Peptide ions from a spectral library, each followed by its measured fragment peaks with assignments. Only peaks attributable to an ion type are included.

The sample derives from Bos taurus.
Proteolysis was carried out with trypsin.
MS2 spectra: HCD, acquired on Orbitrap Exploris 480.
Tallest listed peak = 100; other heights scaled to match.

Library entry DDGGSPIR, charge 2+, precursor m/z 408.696
m/z 158.092, Int. 12 "y1-NH3" | m/z 175.119, Int. 39 "y1" | m/z 203.066, Int. 40 "a2" | m/z 231.061, Int. 31 "b2" | m/z 368.228, Int. 14 "y3-NH3" |
m/z 385.255, Int. 51 "y3" | m/z 472.288, Int. 21 "y4" | m/z 529.309, Int. 26 "y5" | m/z 586.330, Int. 100 "y6"
Conf.: 0.99

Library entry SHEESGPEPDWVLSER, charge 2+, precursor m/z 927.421
m/z 110.071, Int. 12 "imm. H" | m/z 175.119, Int. 12 "y1" | m/z 197.103, Int. 13 "a2" | m/z 201.123, Int. 4 "int LS" | m/z 207.087, Int. 3 "b2-H2O" |
m/z 225.098, Int. 100 "b2" | m/z 267.109, Int. 5 "int HE" | m/z 336.131, Int. 6 "b3-H2O" | m/z 354.141, Int. 45 "b3" | m/z 391.193, Int. 11 "y3" |
m/z 455.187, Int. 6 "a4" | m/z 483.183, Int. 27 "b4" | m/z 504.278, Int. 12 "y4" | m/z 552.204, Int. 7 "b5-H2O" | m/z 570.215, Int. 13 "b5" |
m/z 603.346, Int. 6 "y5" | m/z 609.226, Int. 9 "b6-H2O" | m/z 627.237, Int. 11 "b6" | m/z 789.426, Int. 28 "y6" | m/z 853.331, Int. 13 "b8" |
m/z 883.904, Int. 10 "y15²⁺" | m/z 918.413, Int. 7 "parent-H2O²⁺" | m/z 1001.505, Int. 39 "y8" | m/z 1065.409, Int. 4 "b10" | m/z 1227.601, Int. 32 "y10" |
m/z 1284.622, Int. 36 "y11" | m/z 1371.656, Int. 38 "y12" | m/z 1482.686, Int. 5 "y13-H2O" | m/z 1483.686, Int. 5 "y13-H2O M+1" | m/z 1500.696, Int. 29 "y13" |
m/z 1611.730, Int. 8 "y14-H2O" | m/z 1629.739, Int. 32 "y14"
Conf.: 0.99